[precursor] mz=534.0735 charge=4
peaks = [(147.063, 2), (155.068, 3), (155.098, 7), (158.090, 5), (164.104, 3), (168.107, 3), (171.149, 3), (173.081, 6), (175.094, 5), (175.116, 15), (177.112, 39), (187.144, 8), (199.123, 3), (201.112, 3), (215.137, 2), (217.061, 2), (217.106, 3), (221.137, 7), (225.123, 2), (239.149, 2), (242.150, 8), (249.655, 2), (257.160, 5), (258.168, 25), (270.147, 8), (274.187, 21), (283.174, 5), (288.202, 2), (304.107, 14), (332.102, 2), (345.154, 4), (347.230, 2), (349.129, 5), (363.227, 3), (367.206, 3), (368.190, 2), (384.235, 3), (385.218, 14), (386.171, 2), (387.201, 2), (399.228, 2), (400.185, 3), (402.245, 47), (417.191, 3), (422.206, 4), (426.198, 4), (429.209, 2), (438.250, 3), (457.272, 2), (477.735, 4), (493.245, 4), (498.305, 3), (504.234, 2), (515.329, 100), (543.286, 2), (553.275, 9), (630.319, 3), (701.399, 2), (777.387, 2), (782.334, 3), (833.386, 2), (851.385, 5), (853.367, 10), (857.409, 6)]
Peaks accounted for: no ion series assigned
Best candidate: no reliable match

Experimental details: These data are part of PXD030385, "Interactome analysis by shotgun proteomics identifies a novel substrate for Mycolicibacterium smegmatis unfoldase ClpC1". The sample under study is from Mycolicibacterium smegmatis MC2 155. Anti-FLAG co-IP, SDS-PAGE, in-gel DTT/iodoacetamide and trypsin digestion, C18 desalting; Ultimate 3000 nano-LC, 150-min gradient, Q Exactive Orbitrap, data-dependent top10 HCD. Sample conditions: strain: MC2155; treatment: anti-FLAG co-immunoprecipitation. Cleavage enzyme: trypsin. Tandem mass spectra were obtained on Q Exactive.